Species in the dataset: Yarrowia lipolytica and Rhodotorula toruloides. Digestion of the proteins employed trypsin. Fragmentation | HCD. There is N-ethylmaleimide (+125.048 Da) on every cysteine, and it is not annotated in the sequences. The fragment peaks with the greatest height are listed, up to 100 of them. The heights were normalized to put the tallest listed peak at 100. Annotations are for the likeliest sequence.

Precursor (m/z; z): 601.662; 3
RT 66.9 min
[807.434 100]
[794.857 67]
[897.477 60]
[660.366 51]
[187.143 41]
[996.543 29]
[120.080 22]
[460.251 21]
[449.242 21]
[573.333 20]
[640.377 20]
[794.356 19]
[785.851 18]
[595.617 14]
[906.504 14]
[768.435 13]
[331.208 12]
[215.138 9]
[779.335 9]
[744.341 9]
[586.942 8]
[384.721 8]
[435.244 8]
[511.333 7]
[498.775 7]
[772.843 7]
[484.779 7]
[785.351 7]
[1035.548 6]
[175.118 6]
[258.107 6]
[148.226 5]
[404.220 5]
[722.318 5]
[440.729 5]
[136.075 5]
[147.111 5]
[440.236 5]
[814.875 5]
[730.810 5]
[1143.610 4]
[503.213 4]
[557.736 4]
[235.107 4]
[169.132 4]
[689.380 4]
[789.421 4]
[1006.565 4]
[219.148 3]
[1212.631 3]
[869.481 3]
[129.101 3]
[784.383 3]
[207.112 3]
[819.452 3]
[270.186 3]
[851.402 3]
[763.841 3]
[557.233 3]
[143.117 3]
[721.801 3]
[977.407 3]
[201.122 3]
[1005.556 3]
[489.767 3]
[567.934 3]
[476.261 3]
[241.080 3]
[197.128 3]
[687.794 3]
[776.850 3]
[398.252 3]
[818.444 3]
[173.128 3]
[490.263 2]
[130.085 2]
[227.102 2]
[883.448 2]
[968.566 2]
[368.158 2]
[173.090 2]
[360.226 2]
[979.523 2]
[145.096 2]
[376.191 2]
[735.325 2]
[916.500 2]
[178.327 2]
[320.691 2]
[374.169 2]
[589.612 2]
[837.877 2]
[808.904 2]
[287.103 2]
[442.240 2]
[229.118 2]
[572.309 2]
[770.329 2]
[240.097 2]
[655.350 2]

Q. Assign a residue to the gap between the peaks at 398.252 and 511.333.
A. A gap of 113.081 fits leucine or isoleucine (L/I), residue mass 113.084.

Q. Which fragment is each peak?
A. y1 +R = 175.118 | y3 +GV = 331.208 | y4 +E = 460.251 | y5 +L = 573.333 | y6 +S = 660.366 | y7 +F = 807.434 | y7^2+ = 404.220 | y8 +V = 906.504 | y9 +E = 1035.548 | b3 +IRQ = 398.252 | b4 +L = 511.333 | b5 +E = 640.377 | b5^2+ = 320.691 | b6 +Q = 768.435 | b6^2+ = 384.721 | b7 +E = 897.477 | b7^2+ = 449.242 | b8 +V = 996.543 | b8^2+ = 498.775 | b9 +F = 1143.610 | b9^2+ = 572.309 | y4-18 = 442.240 | y7-18 = 789.421 | b7-18^2+ = 440.236 | b7-17^2+ = 440.729 | b8-17 = 979.523 | b8-18^2+ = 489.767 | b8-17^2+ = 490.263 | b10-18 = 1212.631 | a7 = 869.481 | internal SL-28 = 173.128 | internal SL = 201.122 | internal FS-28 = 207.112 | internal EV = 229.118 | internal FS = 235.107 | internal EQ-18 = 240.097 | internal EQ = 258.107 | imm(F) = 120.080

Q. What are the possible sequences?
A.
1. IRQLEQEVFSLEGVR - 99%